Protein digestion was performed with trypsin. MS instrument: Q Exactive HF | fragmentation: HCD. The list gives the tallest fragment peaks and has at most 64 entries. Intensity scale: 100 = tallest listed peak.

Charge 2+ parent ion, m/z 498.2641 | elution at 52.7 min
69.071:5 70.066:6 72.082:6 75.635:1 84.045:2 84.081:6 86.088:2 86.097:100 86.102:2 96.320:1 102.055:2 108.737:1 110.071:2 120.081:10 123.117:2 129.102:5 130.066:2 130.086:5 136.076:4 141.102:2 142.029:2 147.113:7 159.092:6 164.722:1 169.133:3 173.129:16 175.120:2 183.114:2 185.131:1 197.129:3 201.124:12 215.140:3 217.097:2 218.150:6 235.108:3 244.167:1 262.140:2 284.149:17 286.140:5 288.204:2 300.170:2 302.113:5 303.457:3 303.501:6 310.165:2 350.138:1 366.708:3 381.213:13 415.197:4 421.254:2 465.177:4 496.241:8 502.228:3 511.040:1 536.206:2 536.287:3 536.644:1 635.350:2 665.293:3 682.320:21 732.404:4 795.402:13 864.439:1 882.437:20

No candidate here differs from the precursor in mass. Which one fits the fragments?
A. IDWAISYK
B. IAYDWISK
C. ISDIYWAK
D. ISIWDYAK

ISIWDYAK, candidate D. Match counts for b and y ions: 3 for A, 3 for B, 6 for C and 8 for D.

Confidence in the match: firm
Labelled peaks: imm K-NH3 at 84.08, imm L/I at 86.10, y1-H2O at 129.10, y1-NH3 at 130.09, imm Y at 136.08, y1 at 147.11, imm W at 159.09, a2 at 173.13, b2-H2O at 183.11, b2 at 201.12, y2 at 218.15, int YA at 235.11, int IW at 300.17, int WD at 302.11, int DYA at 350.14, y3 at 381.21, int IWD at 415.20, int WDY at 465.18, y4 at 496.24, int SIWD at 502.23, y5-NH3 at 665.29, y5 at 682.32, y6 at 795.40, y7 at 882.44